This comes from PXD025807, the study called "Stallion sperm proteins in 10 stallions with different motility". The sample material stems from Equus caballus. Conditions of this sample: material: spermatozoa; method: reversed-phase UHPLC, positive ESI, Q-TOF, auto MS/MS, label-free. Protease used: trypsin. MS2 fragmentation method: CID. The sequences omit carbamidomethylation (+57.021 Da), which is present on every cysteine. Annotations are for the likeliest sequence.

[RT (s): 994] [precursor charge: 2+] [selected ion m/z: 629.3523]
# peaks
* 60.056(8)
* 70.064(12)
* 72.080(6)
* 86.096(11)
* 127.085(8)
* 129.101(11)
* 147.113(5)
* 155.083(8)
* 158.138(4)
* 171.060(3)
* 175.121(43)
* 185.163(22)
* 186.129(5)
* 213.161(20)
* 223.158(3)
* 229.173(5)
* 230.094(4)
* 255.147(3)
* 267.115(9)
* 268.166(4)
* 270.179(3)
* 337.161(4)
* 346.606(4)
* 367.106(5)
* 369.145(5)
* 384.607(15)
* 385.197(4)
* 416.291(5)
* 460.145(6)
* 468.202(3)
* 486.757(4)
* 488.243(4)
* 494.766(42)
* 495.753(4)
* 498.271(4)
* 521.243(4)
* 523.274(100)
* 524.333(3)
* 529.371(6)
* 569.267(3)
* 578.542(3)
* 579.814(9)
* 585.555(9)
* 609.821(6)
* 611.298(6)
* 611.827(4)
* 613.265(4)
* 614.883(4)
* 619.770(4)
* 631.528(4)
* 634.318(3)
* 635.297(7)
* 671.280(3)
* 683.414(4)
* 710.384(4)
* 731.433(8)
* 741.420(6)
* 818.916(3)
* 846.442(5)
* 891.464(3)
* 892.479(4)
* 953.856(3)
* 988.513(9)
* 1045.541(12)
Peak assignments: y1 +R 175.121; y3 +LK 416.291; y4 +I 529.371; y6 +SD 731.433; y7 +C 891.464; y8 +P 988.513; y8++ 494.766; y9 +G 1045.541; y9++ 523.274; y10++ +L 579.814; b2 +VL 213.161; b3 +G 270.179; a2 185.163; internal LGP 268.166; internal PCSD 460.145; P immonium 70.064; V immonium 72.080; L/I immonium 86.096
Peptide: VLGPCSDILKR
Est. probability: 99%
Elemental formula: C54H96N16O16S | Monoisotopic mass: 1256.6911 Da | Share of listed intensity explained: 58% | Bond coverage: 8 of 10 | Stretches of unproven order: S6-D7, L9-K10